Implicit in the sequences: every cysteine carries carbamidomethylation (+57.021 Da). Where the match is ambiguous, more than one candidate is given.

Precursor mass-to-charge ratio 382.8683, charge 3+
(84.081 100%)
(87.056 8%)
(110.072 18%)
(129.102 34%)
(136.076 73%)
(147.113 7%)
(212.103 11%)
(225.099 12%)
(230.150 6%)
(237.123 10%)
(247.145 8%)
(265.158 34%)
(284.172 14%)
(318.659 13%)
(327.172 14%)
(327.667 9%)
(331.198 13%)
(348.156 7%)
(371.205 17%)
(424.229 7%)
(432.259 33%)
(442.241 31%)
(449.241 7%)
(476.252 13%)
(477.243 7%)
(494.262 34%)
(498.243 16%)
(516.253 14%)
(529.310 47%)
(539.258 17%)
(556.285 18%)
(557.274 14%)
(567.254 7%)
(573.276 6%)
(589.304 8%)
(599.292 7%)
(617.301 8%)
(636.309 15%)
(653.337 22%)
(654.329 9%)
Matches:
  KTTYPNASHK, 0.99
Formula: C50H79N15O16
Intensity explained: 67%
Bond coverage: 8 of 9
Protein: Protein smoothened (smo, P91682)
Organism: Drosophila melanogaster
Order not fixed by the main ion series: K1-T2
Assigned peaks: Imm-K-NH3 = 84.08; Imm-N = 87.06; Imm-H = 110.07; y1-H2O+ = 129.10; Imm-Y = 136.08; y1+ = 147.11; internal-PN = 212.10; internal-SH = 225.10; b2+ = 230.15; y2+ = 284.17; y6-NH3++ = 318.66; y6++ = 327.17; b3+ = 331.20; y3+ = 371.21; y4-H2O+ = 424.23; y4+ = 442.24; b4-H2O+ = 476.25; b4+ = 494.26; y5-NH3+ = 539.26; y5+ = 556.29; y6-NH3+ = 636.31; y6+ = 653.34

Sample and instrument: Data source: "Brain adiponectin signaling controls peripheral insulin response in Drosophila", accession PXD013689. Derived from Drosophila melanogaster. Recorded for this sample: material: whole larvae lysate; extract: anti-Myc immunoprecipitation. Protease: trypsin. For these measurements the instrument was Q Exactive.